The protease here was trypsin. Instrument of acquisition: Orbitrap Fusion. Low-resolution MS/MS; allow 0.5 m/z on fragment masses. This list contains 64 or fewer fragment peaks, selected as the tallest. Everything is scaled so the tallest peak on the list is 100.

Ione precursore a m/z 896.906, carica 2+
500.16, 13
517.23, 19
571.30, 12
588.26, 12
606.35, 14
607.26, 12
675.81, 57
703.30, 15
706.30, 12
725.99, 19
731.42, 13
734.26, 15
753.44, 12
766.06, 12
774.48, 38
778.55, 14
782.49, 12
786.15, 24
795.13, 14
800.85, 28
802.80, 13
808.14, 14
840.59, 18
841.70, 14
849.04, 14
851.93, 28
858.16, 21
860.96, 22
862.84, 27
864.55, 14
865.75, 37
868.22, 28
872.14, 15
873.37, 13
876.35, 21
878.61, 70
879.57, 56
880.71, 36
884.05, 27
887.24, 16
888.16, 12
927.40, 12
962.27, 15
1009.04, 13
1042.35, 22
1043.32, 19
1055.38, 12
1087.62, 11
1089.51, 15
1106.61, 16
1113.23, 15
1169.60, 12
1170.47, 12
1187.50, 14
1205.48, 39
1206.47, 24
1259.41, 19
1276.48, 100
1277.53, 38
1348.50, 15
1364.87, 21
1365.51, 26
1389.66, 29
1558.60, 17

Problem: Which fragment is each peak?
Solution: 1276.48 is y11+, 1205.48 is y10+, 1277.53 is y11+ 13C, 1389.66 is y12+, 1206.47 is y10+ 13C, 1042.35 is y9+, 517.23 is b5+, 840.59 is y7+, 734.26 is b7-NH3+, 606.35 is y5+, 1187.50 is b11+, 500.16 is b5-NH3+, 1169.60 is b11-H2O+, 753.44 is y6+, 571.30 is b6-NH3+, 927.40 is y8+, 588.26 is b6+

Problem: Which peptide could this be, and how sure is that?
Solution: AANFIAYDSSFSEDQK
Confidence: confident, 99%

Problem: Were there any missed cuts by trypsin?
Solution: Zero.